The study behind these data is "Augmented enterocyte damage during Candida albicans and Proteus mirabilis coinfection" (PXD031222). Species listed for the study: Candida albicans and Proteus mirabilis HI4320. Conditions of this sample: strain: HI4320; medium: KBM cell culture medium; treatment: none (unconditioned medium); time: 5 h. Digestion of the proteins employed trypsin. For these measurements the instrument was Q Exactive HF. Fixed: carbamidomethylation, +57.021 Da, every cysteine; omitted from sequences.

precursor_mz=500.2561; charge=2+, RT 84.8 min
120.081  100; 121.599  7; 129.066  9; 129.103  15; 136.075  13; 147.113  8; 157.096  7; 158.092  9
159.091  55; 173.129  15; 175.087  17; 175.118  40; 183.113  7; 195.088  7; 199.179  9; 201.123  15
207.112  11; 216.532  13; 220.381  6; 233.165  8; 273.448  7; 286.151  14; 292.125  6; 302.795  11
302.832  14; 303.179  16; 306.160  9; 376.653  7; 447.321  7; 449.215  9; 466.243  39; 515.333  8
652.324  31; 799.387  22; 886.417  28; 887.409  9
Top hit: ISFWYGAR - 0.99
Elemental formula: C49H66N12O11
Calculated mass: 998.4974 Da
Precursor mass error: +0.2 ppm
Matched intensity: 70%
Bonds covered: 6 of 7
Protein's organism: Proteus mirabilis
Observed mass: 998.498 Da
Residues whose order the peaks leave open: G6-A7
Labelled peaks: 120.08 [F immonium], 129.07 [internal GA], 136.08 [Y immonium], 158.09 [y1-NH3], 159.09 [W immonium], 173.13 [a2], 175.12 [y1], 183.11 [b2-H2O], 201.12 [b2], 286.15 [y3-NH3], 303.18 [y3], 449.22 [y4-NH3], 466.24 [y4], 652.32 [y5], 799.39 [y6], 886.42 [y7]